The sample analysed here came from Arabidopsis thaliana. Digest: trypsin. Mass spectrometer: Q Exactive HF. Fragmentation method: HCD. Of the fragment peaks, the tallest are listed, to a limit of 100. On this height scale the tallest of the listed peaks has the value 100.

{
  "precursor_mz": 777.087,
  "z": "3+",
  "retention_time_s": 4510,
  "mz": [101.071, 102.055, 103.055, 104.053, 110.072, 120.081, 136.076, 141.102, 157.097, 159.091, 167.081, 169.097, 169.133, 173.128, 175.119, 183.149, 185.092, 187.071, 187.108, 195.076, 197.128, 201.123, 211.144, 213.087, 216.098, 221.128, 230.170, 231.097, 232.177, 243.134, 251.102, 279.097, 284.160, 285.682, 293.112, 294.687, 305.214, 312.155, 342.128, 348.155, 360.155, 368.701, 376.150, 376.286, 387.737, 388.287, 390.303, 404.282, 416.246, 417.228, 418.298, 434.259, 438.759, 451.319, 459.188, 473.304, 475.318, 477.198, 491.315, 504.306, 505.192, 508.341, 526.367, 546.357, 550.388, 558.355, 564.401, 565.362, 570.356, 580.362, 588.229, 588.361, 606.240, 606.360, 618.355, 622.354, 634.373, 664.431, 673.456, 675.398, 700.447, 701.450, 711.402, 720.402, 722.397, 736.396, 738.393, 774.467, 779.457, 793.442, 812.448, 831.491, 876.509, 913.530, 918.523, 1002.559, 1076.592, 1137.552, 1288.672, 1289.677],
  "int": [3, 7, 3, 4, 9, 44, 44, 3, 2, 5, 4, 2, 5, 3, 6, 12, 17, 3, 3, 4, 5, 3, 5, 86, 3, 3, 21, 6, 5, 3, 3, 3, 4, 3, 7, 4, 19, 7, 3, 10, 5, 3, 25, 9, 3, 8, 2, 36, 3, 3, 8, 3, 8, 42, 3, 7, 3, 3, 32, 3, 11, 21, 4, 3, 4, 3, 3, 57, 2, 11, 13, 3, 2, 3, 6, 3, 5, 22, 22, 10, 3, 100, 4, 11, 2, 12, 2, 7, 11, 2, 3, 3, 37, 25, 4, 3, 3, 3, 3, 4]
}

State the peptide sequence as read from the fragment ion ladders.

The uncharged mass of the precursor at m/z 777.087 (3+) is 2328.239 Da.

The y ladder begins at 19.018 (water plus a proton) and is read from the C-terminus:
y1 451.319: +432.301 = K(+304.21)
y2 508.341: +57.022 = G
y3 565.362: +57.021 = G
y4 664.431: +99.069 = V
y5 779.457: +115.026 = D
y6 876.509: +97.052 = P
Gap from the last y ion to MH+: 1452.74 = a gap (residues unknown)

Starting from a proton (1.007), the b series reads from the N-terminus:
b1 404.282: +403.275 = V with the terminal +304.21
b2 491.315: +87.033 = S
b3 588.361: +97.046 = P
b4 701.450: +113.089 = L/I
b6 913.530: +212.080 = a gap consistent with D + P
b7 1076.592: +163.062 = Y

Joining the ladders at b 1076.592 and y 876.509: 377.15 = a gap (residues unknown)

These singly charged ions give only part of the sequence: [TMTpro]-VSPL{212.080}Y{377.15}PDVGGK[TMTpro]. L is written for L/I.

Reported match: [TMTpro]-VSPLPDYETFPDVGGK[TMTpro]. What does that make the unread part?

PD accounts for the 212.080 gap (calc. 212.080).
ETF accounts for the 377.15 gap (calc. 377.159).
Peptide mass: 2328.250 Da (calculated).

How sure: 90%
Ion assignments:
- 701.450: b4+
- 213.087: internal PD
- 565.362: y3+
- 120.081: immonium F
- 136.076: immonium Y
- 451.319: y1+
- 876.509: y6+
- 404.282: b1+
- 491.315: b2+
- 376.150: internal PDY
- 913.530: b6+
- 664.431: y4+
- 673.456: a4+
- 508.341: y2+
- 305.214: tag ion
- 185.092: internal SP
- 183.149: internal PL-CO
- 779.457: y5+
- 505.192: internal PDYE
- 376.286: a1+
- 438.759: y6++
- 312.155: internal PDV
- 102.055: immonium E
- 293.112: internal YE
- 473.304: b2-H2O+
- 231.097: internal ET
- 211.144: internal PL
- 360.155: internal FPD
- 167.081: internal SP-H2O
- 1289.677: b9-H2O+ isotope
- 1288.672: b9-H2O+
- 1076.592: b7+
- 251.102: internal DY-CO
- 588.361: b3+
- 279.097: internal DY
- 157.097: internal VG
- 606.240: internal PDYET
- 570.356: b3-H2O+